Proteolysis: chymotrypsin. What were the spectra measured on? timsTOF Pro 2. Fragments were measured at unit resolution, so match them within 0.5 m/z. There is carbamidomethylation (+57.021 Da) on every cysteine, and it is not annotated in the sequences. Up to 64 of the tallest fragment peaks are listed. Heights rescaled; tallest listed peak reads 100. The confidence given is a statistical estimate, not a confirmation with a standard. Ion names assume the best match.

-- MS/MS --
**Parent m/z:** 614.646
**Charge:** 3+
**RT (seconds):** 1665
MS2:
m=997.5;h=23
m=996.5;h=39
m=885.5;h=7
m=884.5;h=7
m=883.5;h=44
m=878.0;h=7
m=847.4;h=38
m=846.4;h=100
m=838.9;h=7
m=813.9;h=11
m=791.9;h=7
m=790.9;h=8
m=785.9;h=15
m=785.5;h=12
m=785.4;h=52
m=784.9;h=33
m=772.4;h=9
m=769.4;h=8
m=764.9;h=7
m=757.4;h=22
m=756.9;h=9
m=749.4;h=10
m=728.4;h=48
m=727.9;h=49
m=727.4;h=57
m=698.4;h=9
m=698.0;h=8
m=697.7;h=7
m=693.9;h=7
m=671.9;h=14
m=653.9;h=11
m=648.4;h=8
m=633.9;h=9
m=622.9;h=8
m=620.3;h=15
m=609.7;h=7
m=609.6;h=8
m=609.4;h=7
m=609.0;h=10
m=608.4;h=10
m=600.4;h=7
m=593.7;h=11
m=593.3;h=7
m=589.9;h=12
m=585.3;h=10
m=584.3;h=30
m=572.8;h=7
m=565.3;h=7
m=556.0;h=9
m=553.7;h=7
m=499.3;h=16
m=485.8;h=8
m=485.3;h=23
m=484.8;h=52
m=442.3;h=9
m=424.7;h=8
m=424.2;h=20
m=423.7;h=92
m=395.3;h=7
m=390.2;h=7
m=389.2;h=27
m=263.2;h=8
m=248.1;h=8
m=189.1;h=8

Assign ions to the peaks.
263.2,y2
389.2,b4
390.2,b4 iso1
423.7,y7++
442.3,b9++
485.3,y13+++
572.8,y10++
609.0,p-H2O+++
620.3,y5
698.4,b7
727.4,y13++
749.4,y6
784.9,y14++
838.9,b16++
846.4,y7
847.4,y7 iso1
878.0,y16++
883.5,b9
884.5,b9 iso1
996.5,b10
997.5,b10 iso1

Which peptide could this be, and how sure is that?
1. SGEDPLVKGIPEDKNPF (0.99)

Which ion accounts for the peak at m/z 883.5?
m/z 883.5, ion b9, the first 9 residues (SGEDPLVKG), charge 1+.

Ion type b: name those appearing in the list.
b4, b7, b9, b10 and b16.